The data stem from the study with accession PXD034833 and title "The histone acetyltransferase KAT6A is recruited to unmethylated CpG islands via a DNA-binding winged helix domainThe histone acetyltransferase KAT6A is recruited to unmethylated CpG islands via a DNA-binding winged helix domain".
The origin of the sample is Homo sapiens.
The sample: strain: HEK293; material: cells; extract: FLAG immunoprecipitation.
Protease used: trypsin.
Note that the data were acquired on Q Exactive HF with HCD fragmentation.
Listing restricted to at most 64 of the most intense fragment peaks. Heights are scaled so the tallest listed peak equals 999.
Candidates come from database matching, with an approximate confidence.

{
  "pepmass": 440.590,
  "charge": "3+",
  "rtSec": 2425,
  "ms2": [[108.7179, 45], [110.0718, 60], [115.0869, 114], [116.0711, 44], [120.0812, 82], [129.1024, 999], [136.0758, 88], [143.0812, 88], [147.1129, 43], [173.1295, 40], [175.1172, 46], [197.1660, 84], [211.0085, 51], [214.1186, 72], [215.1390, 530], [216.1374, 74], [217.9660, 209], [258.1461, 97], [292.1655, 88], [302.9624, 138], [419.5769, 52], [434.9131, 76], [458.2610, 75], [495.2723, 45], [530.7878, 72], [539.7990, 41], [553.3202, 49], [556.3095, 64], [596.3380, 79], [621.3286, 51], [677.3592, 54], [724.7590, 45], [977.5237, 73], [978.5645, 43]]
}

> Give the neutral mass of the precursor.
1318.748 Da, calculated as (m/z − 1.00728) × 3.

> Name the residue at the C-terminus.
It is valine (V).

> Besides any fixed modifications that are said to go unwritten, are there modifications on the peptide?
No, nothing to report.

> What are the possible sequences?
KLESKLDYKPV (prob. 99%)

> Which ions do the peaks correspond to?
  136.08 imm Y
  215.14 y2
  434.91 precursor-NH3+++
  458.26 b4
  530.79 y9-H2O++
  539.80 y9++
  553.32 b9++
  596.34 y10++
  621.33 y5
  977.52 b8

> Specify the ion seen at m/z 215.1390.
The ion y2 accounts for m/z 215.1390: the last 2 residues (PV), charge 1+.

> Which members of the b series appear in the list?
b4, b8 and b9.

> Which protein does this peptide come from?
26S proteasome regulatory subunit 10B (PSMC6, P62333), residues 379 to 389.

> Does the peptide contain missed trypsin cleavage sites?
The enzyme failed to cut after K1 and K5, giving a count of 2.